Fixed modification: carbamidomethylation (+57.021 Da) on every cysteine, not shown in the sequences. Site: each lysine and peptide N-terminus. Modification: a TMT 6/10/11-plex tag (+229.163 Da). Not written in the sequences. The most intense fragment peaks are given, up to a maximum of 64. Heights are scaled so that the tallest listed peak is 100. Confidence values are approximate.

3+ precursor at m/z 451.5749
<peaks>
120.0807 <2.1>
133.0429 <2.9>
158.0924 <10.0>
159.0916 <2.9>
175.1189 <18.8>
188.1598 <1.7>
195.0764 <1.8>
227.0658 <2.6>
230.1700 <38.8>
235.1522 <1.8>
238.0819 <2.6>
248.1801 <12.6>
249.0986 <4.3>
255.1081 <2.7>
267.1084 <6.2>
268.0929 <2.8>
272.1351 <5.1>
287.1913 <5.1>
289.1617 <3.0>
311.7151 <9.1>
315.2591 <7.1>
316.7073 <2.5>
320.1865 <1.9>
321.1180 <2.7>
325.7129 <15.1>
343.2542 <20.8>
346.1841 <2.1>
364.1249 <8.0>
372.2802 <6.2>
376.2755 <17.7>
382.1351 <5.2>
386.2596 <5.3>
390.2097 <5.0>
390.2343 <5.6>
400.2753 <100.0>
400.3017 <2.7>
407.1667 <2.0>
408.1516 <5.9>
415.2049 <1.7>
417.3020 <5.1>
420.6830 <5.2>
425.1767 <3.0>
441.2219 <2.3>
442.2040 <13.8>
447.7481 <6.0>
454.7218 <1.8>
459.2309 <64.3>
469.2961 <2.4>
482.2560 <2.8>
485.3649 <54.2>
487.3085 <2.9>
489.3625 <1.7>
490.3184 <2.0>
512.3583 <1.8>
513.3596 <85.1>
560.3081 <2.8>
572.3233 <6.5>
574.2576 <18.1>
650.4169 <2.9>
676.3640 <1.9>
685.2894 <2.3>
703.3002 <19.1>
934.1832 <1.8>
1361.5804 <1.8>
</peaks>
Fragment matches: y1 +R 175.1189; y2 +N 289.1617; y3 +T 390.2097; y4 +S[Dehydrated] 459.2309; y5 +D 574.2576; y6 +E 703.3002; y7²⁺ +H 420.6830; b1 +L 343.2542; b2 +G 400.2753; b3 +I 513.3596; b4 +H 650.4169; b4²⁺ 325.7129; b5²⁺ +E 390.2343; b6²⁺ +D 447.7481; b7²⁺ +S[Dehydrated] 482.2560; y1-NH3 158.0924; y2-NH3 272.1351; y4-H2O 441.2219; y4-NH3 442.2040; y6-H2O 685.2894; b4-H2O²⁺ 316.7073; a1 315.2591; a2 372.2802; a3 485.3649; internal-HE-H2O 249.0986; internal-HE 267.1084; internal-HED-H2O 364.1249; internal-HED 382.1351; tag ion 230.1700
Proposed peptide: LGIHEDS[Dehydrated]TNR, 90%
Modifications: dehydration on S7
Calculated mass: 1351.7047 Da
Explained intensity: 81%
Backbone bonds with an ion: 9 of 9
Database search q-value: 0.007
Source protein: Heat shock protein HSP 90-beta (HSP90AB1, P08238)
Location: 439-448
Organism: Homo sapiens
Precursor neutral mass: 1351.703 Da

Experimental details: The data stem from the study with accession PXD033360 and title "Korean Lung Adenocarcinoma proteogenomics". Sample origin: Homo sapiens. Experimental condition: material: lung tissue; clinical group: never-smoker lung adenocarcinoma without EGFR or ALK alteration; extract: tryptic peptides, high-pH reversed-phase fraction, global proteome; fraction: 6. Cleavage enzyme: trypsin. For these measurements the instrument was Q Exactive and fragmentation was done by HCD.